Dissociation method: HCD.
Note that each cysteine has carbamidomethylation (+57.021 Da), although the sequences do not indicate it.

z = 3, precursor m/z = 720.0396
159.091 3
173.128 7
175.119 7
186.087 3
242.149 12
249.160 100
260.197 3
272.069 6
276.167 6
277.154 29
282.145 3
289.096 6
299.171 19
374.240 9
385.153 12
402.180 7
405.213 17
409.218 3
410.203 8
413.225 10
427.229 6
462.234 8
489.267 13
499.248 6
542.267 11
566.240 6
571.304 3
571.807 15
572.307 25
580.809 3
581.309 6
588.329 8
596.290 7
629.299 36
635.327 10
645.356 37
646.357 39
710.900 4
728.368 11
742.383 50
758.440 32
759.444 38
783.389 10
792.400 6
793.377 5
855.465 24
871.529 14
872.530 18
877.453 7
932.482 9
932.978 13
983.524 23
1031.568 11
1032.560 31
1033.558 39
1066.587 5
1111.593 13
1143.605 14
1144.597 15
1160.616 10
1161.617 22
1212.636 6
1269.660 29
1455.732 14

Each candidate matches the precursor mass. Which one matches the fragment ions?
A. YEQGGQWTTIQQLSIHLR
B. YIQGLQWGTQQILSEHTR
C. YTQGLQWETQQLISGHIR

B, sequence YIQGLQWGTQQILSEHTR. A count of matched b and y ions gives 1 for A, 19 for B and 1 for C.

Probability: 99%
Peaks accounted for:
* 249.160 = a2
* 742.383 = y6
* 629.299 = y5
* 277.154 = b2
* 1269.660 = y11
* 855.465 = y7
* 983.524 = y8
* 299.171 = int(IQG)
* 405.213 = b3
* 1455.732 = y12
* 932.978 = b16-H2O 2+
* 1111.593 = y9
* 242.149 = int(IQ)
* 542.267 = y4
* 728.368 = y12 2+
* 635.327 = y11 2+
* 783.389 = y13-H2O 2+
* 413.225 = y3
* 932.482 = y16-H2O 2+
* 462.234 = b4
* 877.453 = y15 2+
* 175.119 = y1
* 1212.636 = y10
* 276.167 = y2
* 792.400 = y13 2+
* 427.229 = int(QGLQ)
* 186.087 = int(QG)
* 159.091 = imm(W)